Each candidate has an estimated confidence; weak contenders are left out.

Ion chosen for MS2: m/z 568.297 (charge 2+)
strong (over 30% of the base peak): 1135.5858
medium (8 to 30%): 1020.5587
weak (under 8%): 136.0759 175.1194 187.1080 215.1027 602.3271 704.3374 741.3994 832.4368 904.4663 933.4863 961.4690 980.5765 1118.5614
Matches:
- DVYRGLQER | high
Calculated mass: 1134.5782 Da | Explained intensity: 93% | Backbone bonds with an ion: 5 of 8 | Taxon: Homo sapiens
Explained peaks: 136.0759: immonium Y, 175.1194: y1, 187.1080: a2, 215.1027: b2, 602.3271: y5, 741.3994: y6-NH3, 832.4368: b7, 904.4663: y7-NH3, 933.4863: a8, 961.4690: b8, 1020.5587: y8, 1135.5858: precursor

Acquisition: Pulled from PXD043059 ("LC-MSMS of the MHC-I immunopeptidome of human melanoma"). Sample species: Homo sapiens. Sample conditions: extract: MHC class I immunoprecipitated peptides. The peptides were analyzed without enzymatic digestion. For these measurements the instrument was orbitrap.